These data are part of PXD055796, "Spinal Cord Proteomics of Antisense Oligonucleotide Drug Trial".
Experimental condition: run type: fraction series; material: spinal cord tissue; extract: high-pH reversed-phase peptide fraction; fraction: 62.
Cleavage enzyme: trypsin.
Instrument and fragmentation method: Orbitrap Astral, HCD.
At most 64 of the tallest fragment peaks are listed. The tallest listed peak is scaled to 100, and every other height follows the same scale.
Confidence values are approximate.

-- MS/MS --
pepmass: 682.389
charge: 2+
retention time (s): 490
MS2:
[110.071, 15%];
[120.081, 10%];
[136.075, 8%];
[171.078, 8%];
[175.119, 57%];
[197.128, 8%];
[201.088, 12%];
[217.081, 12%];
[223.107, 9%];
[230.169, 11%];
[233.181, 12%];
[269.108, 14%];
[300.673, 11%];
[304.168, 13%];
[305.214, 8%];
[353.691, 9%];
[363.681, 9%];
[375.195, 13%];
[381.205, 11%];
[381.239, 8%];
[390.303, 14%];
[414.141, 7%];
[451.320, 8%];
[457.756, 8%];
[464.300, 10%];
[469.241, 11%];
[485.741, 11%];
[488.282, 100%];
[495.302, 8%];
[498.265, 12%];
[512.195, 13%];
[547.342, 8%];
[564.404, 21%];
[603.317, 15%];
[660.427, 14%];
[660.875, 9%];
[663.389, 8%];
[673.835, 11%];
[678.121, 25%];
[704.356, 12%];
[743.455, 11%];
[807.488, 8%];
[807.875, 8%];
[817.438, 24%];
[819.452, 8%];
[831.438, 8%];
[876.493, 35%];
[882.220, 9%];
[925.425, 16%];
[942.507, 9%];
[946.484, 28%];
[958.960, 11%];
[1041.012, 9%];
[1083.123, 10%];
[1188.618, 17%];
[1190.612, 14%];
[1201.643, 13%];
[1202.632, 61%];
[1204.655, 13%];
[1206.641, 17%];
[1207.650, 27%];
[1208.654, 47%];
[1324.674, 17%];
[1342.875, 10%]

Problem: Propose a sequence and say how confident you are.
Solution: (+304.21)-LELTDLAER
P(correct): 99%

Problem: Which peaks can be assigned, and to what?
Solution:
175.119 → y1
305.214 → whole tag
375.195 → y3
390.303 → a1
488.282 → y4
547.342 → b2
603.317 → y5
660.427 → b3
704.356 → y6
743.455 → b4-H2O
817.438 → y7
876.493 → b5
946.484 → y8